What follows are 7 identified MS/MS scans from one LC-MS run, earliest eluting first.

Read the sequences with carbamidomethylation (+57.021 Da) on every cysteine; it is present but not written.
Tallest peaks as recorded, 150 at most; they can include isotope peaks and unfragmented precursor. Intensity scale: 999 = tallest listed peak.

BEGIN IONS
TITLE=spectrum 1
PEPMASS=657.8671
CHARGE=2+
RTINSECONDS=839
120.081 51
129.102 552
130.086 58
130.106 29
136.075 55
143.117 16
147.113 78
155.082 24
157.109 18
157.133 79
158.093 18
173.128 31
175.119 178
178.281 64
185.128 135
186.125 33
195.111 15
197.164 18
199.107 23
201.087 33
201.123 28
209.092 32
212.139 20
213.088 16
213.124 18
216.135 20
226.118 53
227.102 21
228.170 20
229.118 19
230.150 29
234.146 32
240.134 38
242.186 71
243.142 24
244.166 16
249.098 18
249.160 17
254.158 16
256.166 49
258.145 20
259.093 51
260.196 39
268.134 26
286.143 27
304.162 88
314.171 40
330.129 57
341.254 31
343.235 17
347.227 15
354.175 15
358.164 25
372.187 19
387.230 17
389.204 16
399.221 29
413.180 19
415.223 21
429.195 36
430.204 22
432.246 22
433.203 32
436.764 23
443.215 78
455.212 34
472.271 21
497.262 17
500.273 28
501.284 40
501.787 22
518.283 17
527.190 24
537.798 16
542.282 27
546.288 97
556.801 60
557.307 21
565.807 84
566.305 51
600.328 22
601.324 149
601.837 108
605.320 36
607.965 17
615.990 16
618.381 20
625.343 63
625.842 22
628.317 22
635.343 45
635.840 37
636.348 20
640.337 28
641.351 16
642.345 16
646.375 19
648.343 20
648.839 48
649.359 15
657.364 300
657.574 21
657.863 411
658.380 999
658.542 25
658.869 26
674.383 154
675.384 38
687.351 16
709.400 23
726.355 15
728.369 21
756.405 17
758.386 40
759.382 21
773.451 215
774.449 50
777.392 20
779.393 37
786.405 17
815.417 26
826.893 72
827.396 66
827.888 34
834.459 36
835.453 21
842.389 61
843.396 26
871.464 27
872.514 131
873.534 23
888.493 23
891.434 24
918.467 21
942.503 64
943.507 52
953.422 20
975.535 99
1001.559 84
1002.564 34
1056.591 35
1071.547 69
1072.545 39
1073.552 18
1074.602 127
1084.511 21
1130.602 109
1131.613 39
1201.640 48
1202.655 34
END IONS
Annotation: 657.863 -> p++; 773.451 -> y6; 175.119 -> y1; 674.383 -> y5; 601.324 -> y10++; 185.128 -> b2; 872.514 -> y7; 1130.602 -> y9; 546.288 -> y4; 304.162 -> y2; 565.807 -> y9++; 1001.559 -> y8; 157.133 -> a2; 443.215 -> b4; 556.801 -> y9-H2O++; 330.129 -> int(AEE); 566.305 -> y9++ M+1; 774.449 -> y6 M+1; 1201.640 -> y10; 501.284 -> y8++; 314.171 -> b3; 1131.613 -> y9 M+1; 675.384 -> y5 M+1; 429.195 -> int(AEEV); 1002.564 -> y8 M+1; 433.203 -> y3; 341.254 -> int(VKI); 500.273 -> int(KIEE); 542.282 -> b5; 436.764 -> y7++; 501.787 -> y8++ M+1; 557.307 -> y9-H2O++ M+1; 157.109 -> y1-H2O; 158.093 -> y1-NH3; 387.230 -> y6++; 641.351 -> b6; 649.359 -> p-NH3++
Best hit: IAEEVVKIEER
Assignment confidence: 0.99

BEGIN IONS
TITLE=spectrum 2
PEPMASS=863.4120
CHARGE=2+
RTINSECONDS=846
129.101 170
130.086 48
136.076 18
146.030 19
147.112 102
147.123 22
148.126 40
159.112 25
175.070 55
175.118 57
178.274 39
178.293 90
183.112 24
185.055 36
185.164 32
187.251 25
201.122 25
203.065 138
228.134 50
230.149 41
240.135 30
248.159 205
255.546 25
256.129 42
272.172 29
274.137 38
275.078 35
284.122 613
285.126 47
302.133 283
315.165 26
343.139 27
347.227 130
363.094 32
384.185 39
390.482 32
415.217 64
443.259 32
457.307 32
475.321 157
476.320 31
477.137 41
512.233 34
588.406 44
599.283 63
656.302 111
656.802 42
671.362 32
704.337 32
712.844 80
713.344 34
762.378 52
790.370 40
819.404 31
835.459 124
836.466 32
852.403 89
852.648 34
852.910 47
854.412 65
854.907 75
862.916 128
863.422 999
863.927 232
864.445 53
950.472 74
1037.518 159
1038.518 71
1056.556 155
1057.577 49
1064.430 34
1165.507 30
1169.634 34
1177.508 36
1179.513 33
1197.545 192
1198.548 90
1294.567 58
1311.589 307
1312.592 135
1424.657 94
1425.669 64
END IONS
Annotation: 284.122 -> b3-H2O; 1311.589 -> y11; 302.133 -> b3; 248.159 -> y2; 1197.545 -> y10; 129.101 -> y1-H2O; 1037.518 -> y9; 475.321 -> y4; 203.065 -> b2; 1312.592 -> y11 M+1; 347.227 -> y3; 835.459 -> y7; 656.302 -> y11++; 147.112 -> y1; 1198.548 -> y10 M+1; 712.844 -> y12++; 1038.518 -> y9 M+1; 415.217 -> b4; 599.283 -> y10++; 1294.567 -> y11-NH3; 175.070 -> a2; 762.378 -> y13++; 228.134 -> int(LN); 130.086 -> y1-NH3; 285.126 -> b3-H2O M+1; 588.406 -> y5; 656.802 -> y11++ M+1; 230.149 -> y2-H2O; 477.137 -> int(NCSD); 274.137 -> a3; 185.055 -> b2-H2O; 275.078 -> int(NC); 713.344 -> y12++ M+1; 512.233 -> b5-NH3; 363.094 -> int(CSD); 457.307 -> y4-H2O; 704.337 -> y12-NH3++; 836.466 -> y7 M+1; 476.320 -> y4 M+1; 201.122 -> int(SI); 183.112 -> int(SI-H2O)
Best hit: DSVLNCSDCSIKVTK
Assignment confidence: 0.99

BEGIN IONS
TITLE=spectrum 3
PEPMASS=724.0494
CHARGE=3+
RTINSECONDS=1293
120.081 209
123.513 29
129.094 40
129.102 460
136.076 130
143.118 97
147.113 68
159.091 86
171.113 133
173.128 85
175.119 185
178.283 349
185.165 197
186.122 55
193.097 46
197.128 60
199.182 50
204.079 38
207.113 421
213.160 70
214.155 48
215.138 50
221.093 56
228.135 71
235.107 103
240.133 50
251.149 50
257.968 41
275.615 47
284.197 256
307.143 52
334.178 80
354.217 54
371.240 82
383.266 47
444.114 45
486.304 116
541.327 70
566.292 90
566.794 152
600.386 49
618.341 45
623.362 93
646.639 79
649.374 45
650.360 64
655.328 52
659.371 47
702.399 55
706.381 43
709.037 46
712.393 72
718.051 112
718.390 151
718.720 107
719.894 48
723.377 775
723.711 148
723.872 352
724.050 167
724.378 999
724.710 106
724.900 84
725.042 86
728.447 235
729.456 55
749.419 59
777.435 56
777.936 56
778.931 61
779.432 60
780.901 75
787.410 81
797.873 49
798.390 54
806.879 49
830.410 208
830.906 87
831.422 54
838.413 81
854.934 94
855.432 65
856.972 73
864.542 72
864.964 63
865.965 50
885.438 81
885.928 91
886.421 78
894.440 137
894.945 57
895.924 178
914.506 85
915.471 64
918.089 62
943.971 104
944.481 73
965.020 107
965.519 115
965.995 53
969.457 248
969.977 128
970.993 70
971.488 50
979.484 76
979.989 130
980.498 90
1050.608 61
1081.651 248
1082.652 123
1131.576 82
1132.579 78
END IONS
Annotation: 284.197 -> b3; 1081.651 -> y10; 728.447 -> y6; 120.081 -> imm F; 830.410 -> y15++; 175.119 -> y1; 724.050 -> p+++; 718.390 -> p-H2O+++ M+1; 894.440 -> y16++; 171.113 -> b2; 1082.652 -> y10 M+1; 486.304 -> int(KPLF); 718.051 -> p-H2O+++; 718.720 -> p-H2O+++ M+2; 943.971 -> y17++; 143.118 -> a2; 885.928 -> y16-NH3++; 830.906 -> y15++ M+1; 371.240 -> y3; 885.438 -> y16-H2O++; 944.481 -> y17++ M+1; 541.327 -> y10++; 894.945 -> y16++ M+1; 186.122 -> y3++; 729.456 -> y6 M+1; 354.217 -> y3-NH3; 383.266 -> b4
Best hit: GLLVQSCDSEPAGKPLFPVR
Assignment confidence: 0.90

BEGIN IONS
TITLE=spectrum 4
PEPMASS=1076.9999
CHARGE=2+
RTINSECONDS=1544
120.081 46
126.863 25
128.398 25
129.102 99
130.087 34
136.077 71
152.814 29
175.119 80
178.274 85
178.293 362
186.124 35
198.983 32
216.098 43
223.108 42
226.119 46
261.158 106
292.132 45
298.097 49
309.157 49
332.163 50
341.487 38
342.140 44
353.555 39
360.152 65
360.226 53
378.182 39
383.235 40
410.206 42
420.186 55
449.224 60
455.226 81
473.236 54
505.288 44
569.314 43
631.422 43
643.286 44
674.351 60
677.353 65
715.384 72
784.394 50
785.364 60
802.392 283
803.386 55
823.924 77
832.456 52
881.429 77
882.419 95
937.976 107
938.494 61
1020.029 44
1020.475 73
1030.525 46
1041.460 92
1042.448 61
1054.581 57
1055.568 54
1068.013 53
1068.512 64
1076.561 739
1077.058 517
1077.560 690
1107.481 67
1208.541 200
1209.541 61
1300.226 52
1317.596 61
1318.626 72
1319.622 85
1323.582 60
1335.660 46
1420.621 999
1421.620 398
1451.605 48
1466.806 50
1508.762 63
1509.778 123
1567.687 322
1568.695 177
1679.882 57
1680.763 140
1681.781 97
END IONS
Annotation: 1420.621 -> y13; 1421.620 -> y13 M+1; 1567.687 -> y14; 802.392 -> y7; 1208.541 -> y11; 1568.695 -> y14 M+1; 1680.763 -> y15; 261.158 -> int(LF); 455.226 -> b5-H2O; 175.119 -> y1; 715.384 -> b7-H2O; 1107.481 -> y10; 360.152 -> b4; 1209.541 -> y11 M+1; 1323.582 -> y12; 785.364 -> y7-NH3; 473.236 -> b5; 120.081 -> imm F; 342.140 -> b4-H2O; 216.098 -> int(SQ)
Best hit: GSQSLLFPDTSSMPGLACER
Assignment confidence: 0.99

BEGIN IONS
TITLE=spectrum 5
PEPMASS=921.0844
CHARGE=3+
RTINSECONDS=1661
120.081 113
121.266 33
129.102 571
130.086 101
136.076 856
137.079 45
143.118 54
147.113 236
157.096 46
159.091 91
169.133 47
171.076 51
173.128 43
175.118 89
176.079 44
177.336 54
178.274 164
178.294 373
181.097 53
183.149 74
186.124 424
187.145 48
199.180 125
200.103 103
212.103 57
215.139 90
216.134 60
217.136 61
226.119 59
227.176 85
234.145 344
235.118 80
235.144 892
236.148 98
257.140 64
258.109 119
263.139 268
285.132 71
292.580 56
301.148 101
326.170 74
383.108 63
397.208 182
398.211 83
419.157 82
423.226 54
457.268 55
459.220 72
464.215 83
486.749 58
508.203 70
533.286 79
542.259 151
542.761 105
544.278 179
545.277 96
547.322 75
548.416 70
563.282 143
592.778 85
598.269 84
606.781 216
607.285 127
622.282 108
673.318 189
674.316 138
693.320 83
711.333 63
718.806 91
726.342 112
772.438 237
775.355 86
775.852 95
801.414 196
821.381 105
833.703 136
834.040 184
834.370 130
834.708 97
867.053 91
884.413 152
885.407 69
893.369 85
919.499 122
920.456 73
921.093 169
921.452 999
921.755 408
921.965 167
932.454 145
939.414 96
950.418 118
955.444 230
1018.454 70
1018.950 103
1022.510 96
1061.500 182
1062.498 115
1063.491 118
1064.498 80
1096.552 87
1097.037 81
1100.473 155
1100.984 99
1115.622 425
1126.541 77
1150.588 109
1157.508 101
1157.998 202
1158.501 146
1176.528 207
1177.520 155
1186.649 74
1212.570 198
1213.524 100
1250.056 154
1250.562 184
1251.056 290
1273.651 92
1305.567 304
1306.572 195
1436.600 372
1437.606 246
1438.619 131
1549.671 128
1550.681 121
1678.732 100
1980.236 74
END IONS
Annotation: 235.144 -> a2; 136.076 -> imm Y; 129.102 -> y1-H2O; 186.124 -> int(GK); 1436.600 -> y11; 234.145 -> y2; 1305.567 -> y10; 1251.056 -> y21++ M+2; 263.139 -> b2; 1437.606 -> y11 M+1; 147.113 -> y1; 955.444 -> b9; 606.781 -> b11++; 1176.528 -> y9; 801.414 -> y6; 1306.572 -> y10 M+1; 673.318 -> y5; 834.040 -> y21+++ M+1; 1250.562 -> y21++ M+1; 1061.500 -> y8; 397.208 -> y3; 544.278 -> y4; 1100.473 -> b19-H2O++; 1250.056 -> y21++; 884.413 -> b8; 542.259 -> b10++; 932.454 -> y7; 563.282 -> b5; 674.316 -> y5 M+1; 833.703 -> y21+++; 1438.619 -> y11 M+2; 834.370 -> y21+++ M+2; 607.285 -> b11++ M+1; 258.109 -> int(QE); 1062.498 -> y8 M+1; 120.081 -> imm F; 726.342 -> b6; 542.761 -> b10++ M+1; 1018.950 -> y17++ M+1; 200.103 -> int(AQ); 301.148 -> int(GKD); 130.086 -> y1-NH3; 1157.508 -> y19++; 1678.732 -> y13; 1100.984 -> b19-H2O++ M+1; 236.148 -> a2 M+1; 834.708 -> y21+++ M+3; 545.277 -> y4 M+1; 939.414 -> y15++; 775.852 -> y12++ M+1; 718.806 -> y11++; 775.355 -> y12++; 598.269 -> b11-NH3++; 464.215 -> int(GKDY); 398.211 -> y3 M+1; 1018.454 -> y17++; 216.134 -> y2-H2O; 157.096 -> int(VG); 137.079 -> imm Y M+1
Best hit: YVGKDYSAAQELMEDEMKEFYSK
Assignment confidence: 0.99

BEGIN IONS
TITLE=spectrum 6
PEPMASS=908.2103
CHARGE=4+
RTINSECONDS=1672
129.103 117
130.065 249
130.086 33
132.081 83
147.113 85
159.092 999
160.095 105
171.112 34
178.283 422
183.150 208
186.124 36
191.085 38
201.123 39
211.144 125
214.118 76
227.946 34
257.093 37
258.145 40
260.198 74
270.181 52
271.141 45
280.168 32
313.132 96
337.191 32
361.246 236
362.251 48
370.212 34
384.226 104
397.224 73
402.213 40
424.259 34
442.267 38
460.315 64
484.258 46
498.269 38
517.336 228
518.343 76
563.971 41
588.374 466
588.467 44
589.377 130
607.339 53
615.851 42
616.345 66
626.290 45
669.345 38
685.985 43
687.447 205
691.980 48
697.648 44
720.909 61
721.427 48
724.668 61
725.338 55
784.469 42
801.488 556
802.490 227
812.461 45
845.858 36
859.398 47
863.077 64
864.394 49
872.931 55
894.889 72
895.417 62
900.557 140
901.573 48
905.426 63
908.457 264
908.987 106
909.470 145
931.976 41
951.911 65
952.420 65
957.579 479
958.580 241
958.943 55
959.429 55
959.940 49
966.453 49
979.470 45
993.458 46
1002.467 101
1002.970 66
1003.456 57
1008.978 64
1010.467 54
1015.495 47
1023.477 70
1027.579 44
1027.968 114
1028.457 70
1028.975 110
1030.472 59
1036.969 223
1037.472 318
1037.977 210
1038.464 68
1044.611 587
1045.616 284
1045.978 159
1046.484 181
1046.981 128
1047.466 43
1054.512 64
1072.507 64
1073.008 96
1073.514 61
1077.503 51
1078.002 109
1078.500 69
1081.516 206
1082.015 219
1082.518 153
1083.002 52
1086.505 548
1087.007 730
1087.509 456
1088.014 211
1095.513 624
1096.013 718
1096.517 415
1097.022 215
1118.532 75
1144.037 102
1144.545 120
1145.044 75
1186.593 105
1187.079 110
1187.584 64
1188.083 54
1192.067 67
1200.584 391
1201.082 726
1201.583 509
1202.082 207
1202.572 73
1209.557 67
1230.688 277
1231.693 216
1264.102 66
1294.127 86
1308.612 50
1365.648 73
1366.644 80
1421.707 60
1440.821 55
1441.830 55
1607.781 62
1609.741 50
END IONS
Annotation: 159.092 -> imm W; 1087.007 -> b21-H2O++ M+1; 1201.082 -> b23++ M+1; 1096.013 -> b21++ M+1; 1095.513 -> b21++; 1044.611 -> y11; 801.488 -> y8; 1086.505 -> b21-H2O++; 1201.583 -> b23++ M+2; 957.579 -> y10; 588.374 -> y6; 1087.509 -> b21-H2O++ M+2; 1096.517 -> b21++ M+2; 1200.584 -> b23++; 1037.472 -> b20-NH3++; 1045.616 -> y11 M+1; 1230.688 -> y12; 958.580 -> y10 M+1; 361.246 -> y3; 517.336 -> y5; 802.490 -> y8 M+1; 1036.969 -> b20-H2O++; 1231.693 -> y12 M+1; 1097.022 -> b21++ M+3; 1088.014 -> b21-H2O++ M+3; 1037.977 -> b20-NH3++ M+1; 183.150 -> int(PI-CO); 1202.082 -> b23++ M+3; 687.447 -> y7; 1046.484 -> b20++ M+1; 1045.978 -> b20++; 900.557 -> y9; 589.377 -> y6 M+1; 1046.981 -> b20++ M+2; 211.144 -> int(PI); 1144.545 -> b22++ M+1; 129.103 -> y1-H2O; 160.095 -> imm W M+1; 384.226 -> b4; 1144.037 -> b22++; 1002.467 -> b19++; 147.113 -> y1; 214.118 -> int(VN); 518.343 -> y5 M+1; 1145.044 -> b22++ M+2; 260.198 -> y2; 1365.648 -> b26++; 397.224 -> int(PIW); 1023.477 -> b10; 1209.557 -> b11; 1192.067 -> b23-NH3++; 1002.970 -> b19++ M+1; 460.315 -> y4; 1607.781 -> b15; 720.909 -> y14++; 1421.707 -> b13; 1441.830 -> y14 M+1; 1440.821 -> y14; 958.943 -> b18++; 872.931 -> b16++; 607.339 -> y12-NH3++; 270.181 -> b3; 1308.612 -> b12; 966.453 -> b9; 362.251 -> y3 M+1; 484.258 -> int(PIWS); 993.458 -> b19-H2O++; 271.141 -> int(GVN); 1027.579 -> y11-NH3; 697.648 -> b20+++; 615.851 -> y12++; 784.469 -> y8-NH3; 258.145 -> int(GVT); 201.123 -> int(VT); 442.267 -> y9-NH3++; 186.124 -> int(VN-CO); 370.212 -> int(GVNV); 171.112 -> b2; 130.086 -> y1-NH3
Best hit: LGVNPTSCHGWVLGEHGDSSVPIWSGVNVAGVTLK
Assignment confidence: 0.99

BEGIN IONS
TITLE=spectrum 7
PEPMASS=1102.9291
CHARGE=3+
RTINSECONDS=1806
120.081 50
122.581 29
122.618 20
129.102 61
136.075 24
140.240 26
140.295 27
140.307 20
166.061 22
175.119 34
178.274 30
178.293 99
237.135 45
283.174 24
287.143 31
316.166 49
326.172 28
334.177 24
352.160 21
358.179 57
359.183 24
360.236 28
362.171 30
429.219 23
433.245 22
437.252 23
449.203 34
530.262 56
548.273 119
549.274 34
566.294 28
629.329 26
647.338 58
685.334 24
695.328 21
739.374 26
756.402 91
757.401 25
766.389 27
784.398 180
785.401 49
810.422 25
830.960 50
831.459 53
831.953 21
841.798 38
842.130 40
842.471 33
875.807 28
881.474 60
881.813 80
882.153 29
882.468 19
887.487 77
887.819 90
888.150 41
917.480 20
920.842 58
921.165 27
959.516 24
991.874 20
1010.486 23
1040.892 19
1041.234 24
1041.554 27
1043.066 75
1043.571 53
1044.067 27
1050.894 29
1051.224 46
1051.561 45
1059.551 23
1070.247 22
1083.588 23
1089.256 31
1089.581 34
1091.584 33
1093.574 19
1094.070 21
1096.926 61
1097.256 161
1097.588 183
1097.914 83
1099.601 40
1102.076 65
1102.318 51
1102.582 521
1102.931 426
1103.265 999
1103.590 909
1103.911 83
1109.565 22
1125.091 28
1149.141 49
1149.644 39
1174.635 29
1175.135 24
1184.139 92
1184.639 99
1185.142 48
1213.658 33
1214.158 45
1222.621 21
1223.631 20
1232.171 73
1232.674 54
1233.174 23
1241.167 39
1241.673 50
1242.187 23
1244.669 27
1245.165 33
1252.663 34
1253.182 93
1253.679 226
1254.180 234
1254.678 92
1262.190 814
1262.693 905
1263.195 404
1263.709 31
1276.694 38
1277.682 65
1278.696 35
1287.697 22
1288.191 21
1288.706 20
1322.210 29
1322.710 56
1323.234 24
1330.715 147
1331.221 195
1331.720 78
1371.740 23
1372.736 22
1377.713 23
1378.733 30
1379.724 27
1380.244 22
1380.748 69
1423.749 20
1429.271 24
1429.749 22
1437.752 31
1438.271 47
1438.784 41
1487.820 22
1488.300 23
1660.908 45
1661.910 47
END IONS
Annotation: 1103.265 -> p+++ M+1; 1103.590 -> p+++ M+2; 1262.693 -> y21++ M+1; 1262.190 -> y21++; 1102.931 -> p+++; 1263.195 -> y21++ M+2; 1254.180 -> y21-NH3++ M+1; 1253.679 -> y21-NH3++; 1331.221 -> y22++ M+1; 1097.588 -> p-NH3+++ M+1; 784.398 -> b7; 1097.256 -> p-NH3+++; 1330.715 -> y22++; 548.273 -> b5; 1253.182 -> y21-H2O++; 1254.678 -> y21-NH3++ M+2; 756.402 -> a7; 1097.914 -> p-NH3+++ M+2; 1331.720 -> y22++ M+2; 1043.066 -> y17++; 1380.748 -> y23++ M+1; 1096.926 -> p-H2O+++; 647.338 -> b6; 530.262 -> b5-H2O; 1322.710 -> y22-NH3++ M+1; 1043.571 -> y17++ M+1; 120.081 -> imm F; 785.401 -> b7 M+1; 316.166 -> b3-H2O; 1149.141 -> y19++; 237.135 -> int(VH); 1214.158 -> y20++ M+1; 1099.601 -> y18++; 1149.644 -> y19++ M+1; 449.203 -> int(SFVD); 549.274 -> b5 M+1; 175.119 -> y1; 1213.658 -> y20++; 1437.752 -> y24++; 362.171 -> int(FVD); 1322.210 -> y22-NH3++; 566.294 -> y4; 326.172 -> int(PEV); 1044.067 -> y17++ M+2; 766.389 -> b7-H2O; 629.329 -> b6-H2O; 757.401 -> a7 M+1; 1041.234 -> y26+++ M+1; 136.075 -> imm Y; 334.177 -> b3; 1429.271 -> y24-NH3++; 1010.486 -> b9; 1371.740 -> y23-NH3++; 437.252 -> y3; 1380.244 -> y23++; 433.245 -> b4; 1109.565 -> b10; 352.160 -> int(DVH); 695.328 -> y5; 1222.621 -> b11; 1223.631 -> b11 M+1; 991.874 -> y25+++; 1040.892 -> y26+++
Best hit: VSFVDVHPEVIPVQLWGLVGQRREEYVR
Assignment confidence: 0.90

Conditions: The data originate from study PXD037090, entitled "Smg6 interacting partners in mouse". The sample was obtained from Mus musculus. The study asks how the NMD endonuclease SMG6 acts in male germ cells and whether it links to the chromatoid body and the piRNA pathway. Testis lysates from adult mice were immunoprecipitated with anti-SMG6, anti-SMG7 or rabbit IgG control, and the bound proteins were identified by mass spectrometry. Sample conditions: material: chromatoid body from testis; genotype: control (Smg6 floxed, Ngn3-Cre negative); extract: DDX4 immunoprecipitation (chromatoid body isolation). Digestion: trypsin. MS instrument: LTQ Orbitrap Elite | fragmentation: HCD.